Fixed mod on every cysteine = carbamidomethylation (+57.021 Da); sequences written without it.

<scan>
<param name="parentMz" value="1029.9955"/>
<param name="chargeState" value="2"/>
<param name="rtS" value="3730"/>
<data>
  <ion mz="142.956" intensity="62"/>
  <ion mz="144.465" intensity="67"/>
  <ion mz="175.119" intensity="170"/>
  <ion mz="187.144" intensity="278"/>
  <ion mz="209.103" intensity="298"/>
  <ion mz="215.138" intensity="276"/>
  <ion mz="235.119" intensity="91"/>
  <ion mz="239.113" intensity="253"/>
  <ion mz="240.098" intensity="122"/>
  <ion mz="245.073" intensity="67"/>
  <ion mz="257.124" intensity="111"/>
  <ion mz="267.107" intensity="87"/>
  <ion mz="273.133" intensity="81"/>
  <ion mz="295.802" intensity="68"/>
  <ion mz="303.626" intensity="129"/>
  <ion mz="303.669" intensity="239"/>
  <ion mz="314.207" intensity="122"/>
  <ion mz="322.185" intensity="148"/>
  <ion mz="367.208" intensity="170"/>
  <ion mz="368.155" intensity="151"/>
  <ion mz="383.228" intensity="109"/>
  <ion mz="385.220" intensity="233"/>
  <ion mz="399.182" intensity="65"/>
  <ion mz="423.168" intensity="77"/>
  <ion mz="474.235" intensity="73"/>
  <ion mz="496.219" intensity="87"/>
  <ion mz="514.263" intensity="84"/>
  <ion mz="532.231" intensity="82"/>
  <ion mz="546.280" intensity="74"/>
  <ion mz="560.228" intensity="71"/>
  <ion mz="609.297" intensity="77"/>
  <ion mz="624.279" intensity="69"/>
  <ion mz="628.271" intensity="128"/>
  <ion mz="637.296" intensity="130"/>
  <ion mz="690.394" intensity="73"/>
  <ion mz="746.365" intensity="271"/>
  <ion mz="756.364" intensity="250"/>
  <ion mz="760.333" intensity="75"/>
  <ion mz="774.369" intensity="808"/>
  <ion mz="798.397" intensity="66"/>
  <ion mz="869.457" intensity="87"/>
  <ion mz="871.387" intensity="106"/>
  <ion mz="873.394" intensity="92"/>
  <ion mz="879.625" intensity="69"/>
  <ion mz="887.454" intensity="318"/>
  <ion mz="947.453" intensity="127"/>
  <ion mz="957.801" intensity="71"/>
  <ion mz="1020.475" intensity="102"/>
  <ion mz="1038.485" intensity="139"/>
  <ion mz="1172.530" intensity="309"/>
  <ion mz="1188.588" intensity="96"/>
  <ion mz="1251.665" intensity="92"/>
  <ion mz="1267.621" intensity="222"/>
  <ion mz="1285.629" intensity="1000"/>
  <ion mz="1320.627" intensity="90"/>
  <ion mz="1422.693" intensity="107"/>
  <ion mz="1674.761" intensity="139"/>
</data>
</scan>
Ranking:
1. TIVCYHPSVDIPYEHTK: 99%
Chemical formula: C93H139N23O28S | Observed mass: 2057.976 Da
Assigned peaks: a2 at 187.144, b2 at 215.138, int(HP) at 235.119, int(HT) at 239.113, int(EH) at 267.107, b3 at 314.207, y3-H2O at 367.208, int(EHT) at 368.155, y3 at 385.220, int(VCY) at 423.168, b4 at 474.235, y4 at 514.263, int(VCYH) at 560.228, int(PYEHT) at 628.271, b5 at 637.296, a6 at 746.365, b6-H2O at 756.364, b6 at 774.369, y7-H2O at 869.457, y14 2+ at 873.394, y7 at 887.454, b10 at 1172.530, y10 at 1188.588, b11-H2O at 1267.621, b11 at 1285.629, y12 at 1422.693, b14 at 1674.761

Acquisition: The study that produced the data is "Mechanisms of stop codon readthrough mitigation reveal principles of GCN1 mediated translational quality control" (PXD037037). Species in the dataset: Caenorhabditis elegans and Homo sapiens. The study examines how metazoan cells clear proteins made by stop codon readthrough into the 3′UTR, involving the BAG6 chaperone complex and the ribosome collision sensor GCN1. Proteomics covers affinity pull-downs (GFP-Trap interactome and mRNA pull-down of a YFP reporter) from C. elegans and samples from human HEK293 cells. The protein sample was treated with trypsin for digestion. Instrument: Q Exactive HF, HCD.